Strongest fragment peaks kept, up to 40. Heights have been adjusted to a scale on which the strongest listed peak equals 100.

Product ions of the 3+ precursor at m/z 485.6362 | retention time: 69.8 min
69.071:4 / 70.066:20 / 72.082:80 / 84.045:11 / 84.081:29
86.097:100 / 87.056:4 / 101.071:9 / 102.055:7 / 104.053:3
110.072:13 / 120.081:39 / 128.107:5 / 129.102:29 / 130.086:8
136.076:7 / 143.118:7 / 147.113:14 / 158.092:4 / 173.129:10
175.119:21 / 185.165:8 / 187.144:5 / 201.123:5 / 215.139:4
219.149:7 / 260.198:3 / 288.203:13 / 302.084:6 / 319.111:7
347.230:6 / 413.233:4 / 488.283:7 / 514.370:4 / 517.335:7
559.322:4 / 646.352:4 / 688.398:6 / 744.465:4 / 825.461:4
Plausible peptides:
1. VLKQELGGLGISIK	0.90
Monoisotopic mass: 1453.8868 Da
Error: -0.0 ppm
Bonds covered: 5 of 13
Protein: Syntrophin beta 1 (SNTB1, A0ABI7Y0W7)
Location: 110-123
Organism: Felis catus
Matched peaks: 72.082 (immonium V); 84.045 (immonium E-H2O); 84.081 (immonium K-NH3); 86.097 (immonium L/I); 101.071 (immonium Q); 102.055 (immonium E); 129.102 (y1-H2O); 130.086 (y1-NH3); 147.113 (y1); 173.129 (int(IS-CO)); 185.165 (a2); 201.123 (int(IS)); 260.198 (y2); 347.230 (y3); 517.335 (y5); 744.465 (y8)

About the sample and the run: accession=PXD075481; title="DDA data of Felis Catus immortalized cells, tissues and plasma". The sample analysed here came from Felis catus. Sample details: material: brain tissue; health: healthy. The digestion used trypsin. Which instrument and fragmentation? Q Exactive HF and HCD.